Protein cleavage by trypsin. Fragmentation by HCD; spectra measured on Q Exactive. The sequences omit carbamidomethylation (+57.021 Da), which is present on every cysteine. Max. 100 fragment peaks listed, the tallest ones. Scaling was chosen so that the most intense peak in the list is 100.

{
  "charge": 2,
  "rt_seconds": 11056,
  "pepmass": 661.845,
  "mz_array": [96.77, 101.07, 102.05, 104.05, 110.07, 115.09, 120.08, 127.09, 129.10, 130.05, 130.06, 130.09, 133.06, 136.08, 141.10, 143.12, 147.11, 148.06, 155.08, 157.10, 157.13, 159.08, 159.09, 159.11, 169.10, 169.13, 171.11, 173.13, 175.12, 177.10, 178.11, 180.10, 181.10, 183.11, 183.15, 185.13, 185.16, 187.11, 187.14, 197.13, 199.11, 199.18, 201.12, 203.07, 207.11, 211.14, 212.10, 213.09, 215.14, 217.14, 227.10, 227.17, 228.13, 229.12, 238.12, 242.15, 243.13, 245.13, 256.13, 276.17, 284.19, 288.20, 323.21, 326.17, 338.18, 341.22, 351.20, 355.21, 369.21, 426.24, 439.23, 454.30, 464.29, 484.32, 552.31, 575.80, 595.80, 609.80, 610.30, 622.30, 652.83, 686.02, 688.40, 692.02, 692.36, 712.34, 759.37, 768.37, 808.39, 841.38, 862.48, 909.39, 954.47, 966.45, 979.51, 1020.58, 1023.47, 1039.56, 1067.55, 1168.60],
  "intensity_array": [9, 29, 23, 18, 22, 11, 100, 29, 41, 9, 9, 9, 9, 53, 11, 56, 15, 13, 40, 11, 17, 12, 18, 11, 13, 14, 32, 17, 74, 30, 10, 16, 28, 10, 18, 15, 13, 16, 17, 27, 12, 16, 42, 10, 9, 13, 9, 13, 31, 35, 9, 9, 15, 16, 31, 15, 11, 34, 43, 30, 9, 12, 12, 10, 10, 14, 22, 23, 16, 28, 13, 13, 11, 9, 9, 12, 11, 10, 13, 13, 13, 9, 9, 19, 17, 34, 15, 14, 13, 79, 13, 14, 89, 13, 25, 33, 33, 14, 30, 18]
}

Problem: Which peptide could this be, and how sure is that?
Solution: GPTLLECLTYR (confidence 99%)

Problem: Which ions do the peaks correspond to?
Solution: 954.47 [y7]; 841.38 [y6]; 175.12 [y1]; 136.08 [immonium Y]; 256.13 [b3]; 155.08 [b2]; 712.34 [y5]; 238.12 [b3-H2O]; 1067.55 [y8]; 127.09 [a2]; 102.05 [immonium E]; 351.20 [b4-H2O]; 1168.60 [y9]; 369.21 [b4]; 228.13 [a3]; 341.22 [a4]; 439.23 [y3]; 652.83 [precursor-H2O++]; 575.80 [y9-H2O++]; 464.29 [b5-H2O]; 338.18 [y2]; 552.31 [y4]

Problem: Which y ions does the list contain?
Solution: y1, y2, y3, y4, y5, y6, y7, y8 and y9.

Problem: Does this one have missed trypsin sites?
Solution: None present.